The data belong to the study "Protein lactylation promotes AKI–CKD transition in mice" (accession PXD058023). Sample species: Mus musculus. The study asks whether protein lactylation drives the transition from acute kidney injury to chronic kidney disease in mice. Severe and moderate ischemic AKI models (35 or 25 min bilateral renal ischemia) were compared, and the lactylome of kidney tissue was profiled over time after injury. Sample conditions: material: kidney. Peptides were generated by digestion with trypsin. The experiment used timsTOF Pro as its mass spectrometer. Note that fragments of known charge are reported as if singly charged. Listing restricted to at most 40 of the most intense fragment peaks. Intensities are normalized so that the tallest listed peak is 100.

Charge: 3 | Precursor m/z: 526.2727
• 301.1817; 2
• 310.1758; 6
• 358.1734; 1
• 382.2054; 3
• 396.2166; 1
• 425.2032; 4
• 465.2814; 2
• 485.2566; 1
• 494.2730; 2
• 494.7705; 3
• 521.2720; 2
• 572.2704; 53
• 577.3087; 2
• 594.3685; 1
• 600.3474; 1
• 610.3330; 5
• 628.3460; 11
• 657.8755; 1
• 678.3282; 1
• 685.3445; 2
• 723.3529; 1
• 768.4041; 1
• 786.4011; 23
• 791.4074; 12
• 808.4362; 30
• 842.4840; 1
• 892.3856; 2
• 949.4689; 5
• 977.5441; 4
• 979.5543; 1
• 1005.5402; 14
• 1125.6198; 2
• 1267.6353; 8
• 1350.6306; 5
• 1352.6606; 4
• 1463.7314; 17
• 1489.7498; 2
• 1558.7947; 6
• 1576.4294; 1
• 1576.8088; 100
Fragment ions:
y(2) +YK: 310.1758
y(3) +D: 425.2032
y(4) +F: 572.2704
y(5) +K[+86.0368]: 786.4011
y(6) +Y: 949.4689
y(9) +HTY: 1350.6306
y(10) +L: 1463.7314
b(4): 465.2814
b(5) +Y: 628.3460
b(6) +Y: 791.4074
b(7) +K[+86.0368]: 1005.5402
b(9) +FD: 1267.6353
y(10)-H2O++: 723.3529
b(5)-H2O: 610.3330
b(7)-H2O++: 494.2730
a(5): 600.3474
a(7): 977.5441
parent: 1576.8088
Leading candidate: ILHTYYK[+86.0368]FDYK [90%]
PTMs: hydroxyisobutyrylation on K7 | Calculated mass: 1575.7973 Da | Bonds covered: 8 of 10 | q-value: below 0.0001 | From protein: Eukaryotic translation initiation factor 3 subunit C (Eif3c, Q8R1B4) | Protein's organism: Mus musculus | Precursor neutral mass: 1575.796 Da